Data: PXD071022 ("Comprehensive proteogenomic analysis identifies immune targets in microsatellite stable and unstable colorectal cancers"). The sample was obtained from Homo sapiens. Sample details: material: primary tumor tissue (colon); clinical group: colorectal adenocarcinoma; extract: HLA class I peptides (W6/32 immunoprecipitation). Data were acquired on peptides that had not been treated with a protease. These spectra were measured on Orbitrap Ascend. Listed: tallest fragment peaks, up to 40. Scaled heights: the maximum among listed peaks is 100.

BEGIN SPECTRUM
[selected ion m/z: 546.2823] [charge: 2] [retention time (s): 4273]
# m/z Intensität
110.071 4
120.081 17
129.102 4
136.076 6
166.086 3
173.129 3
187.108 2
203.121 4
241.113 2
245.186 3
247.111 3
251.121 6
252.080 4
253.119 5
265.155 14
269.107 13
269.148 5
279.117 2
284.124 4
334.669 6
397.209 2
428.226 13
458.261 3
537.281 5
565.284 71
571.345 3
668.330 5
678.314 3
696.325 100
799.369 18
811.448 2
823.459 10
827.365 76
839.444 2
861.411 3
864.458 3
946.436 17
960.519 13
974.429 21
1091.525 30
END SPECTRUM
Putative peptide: MHSEKLLSF, probability 90%
Precursor error: +1.8 ppm
Bonds covered: 4 of 8
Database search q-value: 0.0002
Taxon: Homo sapiens
Measured neutral mass: 1090.550 Da
Order not fixed by the main ion series: S3-L7
Assigned peaks: 110.071 imm. H, 120.081 imm. F, 166.086 y1, 241.113 a2, 253.119 y2, 269.107 b2, 537.281 parent-H2O++, 811.448 a7, 823.459 y7, 839.444 b7, 960.519 y8